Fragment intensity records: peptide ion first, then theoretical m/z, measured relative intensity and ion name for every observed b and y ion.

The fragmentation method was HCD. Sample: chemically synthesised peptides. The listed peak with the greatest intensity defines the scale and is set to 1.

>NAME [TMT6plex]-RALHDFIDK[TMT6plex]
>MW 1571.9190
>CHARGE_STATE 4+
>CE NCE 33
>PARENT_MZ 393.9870
| Product m/z | Rel. Int. | Ion |
| ---: | ---: | ---: |
| 236.489 | 0.020 | b4(3+) |
| 274.831 | 0.100 | b5(3+) |
| 323.854 | 0.010 | b6(3+) |
| 354.229 | 0.100 | b4(2+) |
| 376.276 | 0.190 | y1 |
| 411.743 | 1.000 | b5(2+) |
| 485.277 | 0.210 | b6(2+) |
| 491.303 | 0.330 | y2 |
| 604.387 | 0.030 | y3 |

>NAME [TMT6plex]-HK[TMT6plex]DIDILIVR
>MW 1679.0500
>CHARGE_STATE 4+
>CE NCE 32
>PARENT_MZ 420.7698
| Product m/z | Rel. Int. | Ion |
| ---: | ---: | ---: |
| 175.119 | 0.100 | y1 |
| 184.118 | 0.020 | b1(2+) |
| 274.187 | 0.110 | y2 |
| 280.509 | 0.120 | b3(3+) |
| 318.204 | 0.010 | b4(3+) |
| 356.547 | 0.180 | b5(3+) |
| 362.747 | 0.030 | b2(2+) |
| 367.229 | 0.010 | b1 |
| 387.271 | 0.300 | y3 |
| 420.261 | 0.350 | b3(2+) |
| 421.279 | 0.030 | y7(2+) |
| 476.803 | 0.040 | b4(2+) |
| 500.355 | 0.210 | y4 |
| 534.316 | 1.000 | b5(2+) |
| 590.858 | 0.160 | b6(2+) |
| 613.440 | 0.050 | y5 |
| 647.400 | 0.020 | b7(2+) |
| 728.466 | 0.020 | y6 |

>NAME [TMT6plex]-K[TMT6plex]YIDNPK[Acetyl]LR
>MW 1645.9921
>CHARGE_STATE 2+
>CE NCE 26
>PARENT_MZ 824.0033
| Product m/z | Rel. Int. | Ion |
| ---: | ---: | ---: |
| 175.119 | 0.180 | y1 |
| 288.203 | 0.020 | y2 |
| 489.805 | 0.030 | b4(2+) |
| 546.826 | 0.020 | b5(2+) |
| 555.361 | 0.100 | y4 |
| 587.428 | 0.110 | b1 |
| 595.353 | 0.020 | b6(2+) |
| 669.404 | 1.000 | y5 |
| 680.405 | 0.170 | b7(2+) |
| 736.948 | 0.110 | b8(2+) |
| 750.491 | 0.040 | b2 |
| 784.431 | 0.070 | y6 |
| 863.576 | 0.040 | b3 |
| 897.515 | 0.030 | y7 |
| 978.602 | 0.680 | b4 |
| 1060.579 | 0.100 | y8 |
| 1092.645 | 0.090 | b5 |
| 1359.804 | 0.020 | b7 |
| 1472.888 | 0.070 | b8 |

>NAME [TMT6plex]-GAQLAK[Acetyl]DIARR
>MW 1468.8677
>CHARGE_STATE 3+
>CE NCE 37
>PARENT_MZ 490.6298
| Product m/z | Rel. Int. | Ion |
| ---: | ---: | ---: |
| 175.119 | 0.570 | y1 |
| 201.632 | 0.040 | y3(2+) |
| 258.174 | 0.930 | y4(2+) |
| 287.192 | 0.070 | b1 |
| 315.688 | 0.050 | y5(2+) |
| 331.220 | 0.030 | y2 |
| 358.229 | 0.220 | b2 |
| 400.741 | 0.050 | y6(2+) |
| 402.257 | 0.080 | y3 |
| 420.761 | 0.030 | b6(2+) |
| 436.259 | 0.060 | y7(2+) |
| 486.287 | 1.000 | b3 |
| 492.801 | 0.070 | y8(2+) |
| 515.341 | 0.140 | y4 |
| 556.830 | 0.040 | y9(2+) |
| 570.335 | 0.060 | b9(2+) |
| 592.349 | 0.030 | y10(2+) |
| 599.371 | 0.490 | b4 |
| 630.368 | 0.090 | y5 |
| 648.385 | 0.150 | b10(2+) |
| 670.409 | 0.360 | b5 |
| 800.474 | 0.050 | y6 |
| 840.514 | 0.040 | b6 |
| 871.511 | 0.040 | y7 |
| 955.541 | 0.220 | b7 |

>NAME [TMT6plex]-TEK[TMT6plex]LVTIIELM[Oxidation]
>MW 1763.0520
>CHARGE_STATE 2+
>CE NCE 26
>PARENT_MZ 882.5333
| Product m/z | Rel. Int. | Ion |
| ---: | ---: | ---: |
| 166.053 | 0.080 | y1 |
| 279.137 | 0.160 | y2 |
| 408.180 | 0.030 | y3 |
| 460.260 | 0.020 | b2 |
| 515.339 | 0.060 | b5(2+) |
| 521.264 | 0.070 | y4 |
| 565.863 | 0.080 | b6(2+) |
| 622.405 | 0.280 | b7(2+) |
| 634.348 | 0.020 | y5 |
| 678.947 | 0.460 | b8(2+) |
| 735.396 | 0.030 | y6 |
| 743.468 | 1.000 | b9(2+) |
| 800.010 | 0.940 | b10(2+) |
| 817.518 | 0.020 | b3 |
| 1029.671 | 0.070 | b5 |
| 1130.719 | 0.020 | b6 |
| 1243.803 | 0.060 | b7 |
| 1356.887 | 0.070 | b8 |
| 1485.929 | 0.060 | b9 |
| 1599.013 | 0.020 | b10 |